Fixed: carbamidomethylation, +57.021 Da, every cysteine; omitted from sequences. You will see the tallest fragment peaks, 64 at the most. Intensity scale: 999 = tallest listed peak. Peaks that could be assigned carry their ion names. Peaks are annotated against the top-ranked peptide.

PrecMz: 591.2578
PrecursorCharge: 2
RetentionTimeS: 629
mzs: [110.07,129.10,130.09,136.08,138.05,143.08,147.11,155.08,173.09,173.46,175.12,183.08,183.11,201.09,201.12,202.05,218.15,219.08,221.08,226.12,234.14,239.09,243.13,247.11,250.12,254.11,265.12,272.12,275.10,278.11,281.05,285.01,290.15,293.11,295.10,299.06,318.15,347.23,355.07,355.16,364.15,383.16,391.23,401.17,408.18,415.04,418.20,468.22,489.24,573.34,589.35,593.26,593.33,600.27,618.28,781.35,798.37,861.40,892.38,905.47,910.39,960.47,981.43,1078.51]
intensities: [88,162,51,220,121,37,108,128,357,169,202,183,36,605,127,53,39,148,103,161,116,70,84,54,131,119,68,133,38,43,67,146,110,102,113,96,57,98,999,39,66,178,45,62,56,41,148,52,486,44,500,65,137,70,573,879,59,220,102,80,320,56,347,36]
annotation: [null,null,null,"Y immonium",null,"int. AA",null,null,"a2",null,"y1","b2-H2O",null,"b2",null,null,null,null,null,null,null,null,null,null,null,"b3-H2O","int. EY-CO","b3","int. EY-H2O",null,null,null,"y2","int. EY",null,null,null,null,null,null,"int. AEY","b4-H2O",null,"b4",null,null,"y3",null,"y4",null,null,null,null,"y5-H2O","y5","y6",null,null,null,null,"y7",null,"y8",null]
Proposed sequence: EAAEYEAQDR - 99%
Modifications: none
Calculated mass: 1180.4996 Da
Mass error: +1.2 ppm
Intensity explained: 51%
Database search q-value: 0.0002
Measured neutral mass: 1180.501 Da
Order not shown by the fragments: E1-A2

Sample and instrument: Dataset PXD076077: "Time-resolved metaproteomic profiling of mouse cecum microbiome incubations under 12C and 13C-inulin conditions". Mouse cecal microbial communities were incubated anaerobically in diluted medium with inulin, either unlabeled or uniformly 13C-labeled, to trace substrate assimilation into proteins by proteomic stable isotope probing. Samples were taken over a 24-hour time course (0–24 h) with biological replicates and analysed by label-free metaproteomics. The protease used was trypsin. Mass spectrometer: Orbitrap Fusion. Fragmentation method: HCD.